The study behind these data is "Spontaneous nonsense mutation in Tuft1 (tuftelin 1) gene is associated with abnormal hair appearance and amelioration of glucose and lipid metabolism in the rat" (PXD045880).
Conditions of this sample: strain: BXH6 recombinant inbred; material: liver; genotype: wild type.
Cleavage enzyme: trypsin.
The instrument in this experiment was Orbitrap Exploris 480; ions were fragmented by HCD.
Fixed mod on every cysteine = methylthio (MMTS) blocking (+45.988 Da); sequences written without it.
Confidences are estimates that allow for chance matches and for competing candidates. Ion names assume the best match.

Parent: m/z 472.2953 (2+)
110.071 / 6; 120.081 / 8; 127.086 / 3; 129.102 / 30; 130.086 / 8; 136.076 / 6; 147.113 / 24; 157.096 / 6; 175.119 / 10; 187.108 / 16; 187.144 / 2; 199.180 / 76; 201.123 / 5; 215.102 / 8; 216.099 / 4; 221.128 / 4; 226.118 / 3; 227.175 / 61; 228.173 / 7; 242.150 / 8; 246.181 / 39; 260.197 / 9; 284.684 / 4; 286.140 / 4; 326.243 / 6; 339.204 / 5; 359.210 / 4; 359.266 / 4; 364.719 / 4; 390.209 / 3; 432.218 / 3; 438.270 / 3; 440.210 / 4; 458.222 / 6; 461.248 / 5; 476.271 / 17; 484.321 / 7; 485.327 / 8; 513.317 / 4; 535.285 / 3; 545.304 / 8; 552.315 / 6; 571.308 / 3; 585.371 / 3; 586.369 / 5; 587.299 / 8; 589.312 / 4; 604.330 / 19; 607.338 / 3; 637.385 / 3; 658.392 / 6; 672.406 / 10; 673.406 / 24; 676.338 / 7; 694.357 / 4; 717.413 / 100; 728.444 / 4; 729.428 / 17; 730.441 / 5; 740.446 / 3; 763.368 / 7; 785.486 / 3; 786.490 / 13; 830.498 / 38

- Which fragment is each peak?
  147.113 [y1+ +K], 260.197 [y2+ +L], 476.271 [y4+ +SE], 604.330 [y5+ +Q], 717.413 [y6+ +L], 359.210 [y6++], 830.498 [y7+ +L], 227.175 [b2+ +IL], 129.102 [y1-H2O+], 130.086 [y1-NH3+], 587.299 [y5-NH3+], 199.180 [a2+], 216.099 [internal QS], 242.150 [internal LQ], 458.222 [internal LQSE]

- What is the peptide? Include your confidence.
  ILLQSELK (99%)
Likely also present: GVISTPVIR, charge 2, m/z 471.29; its peaks: 157.096 [b2+], 175.119 [y1+], 484.321 [y4+], 585.371 [y5+], 672.406 [y6+], 785.486 [y7+]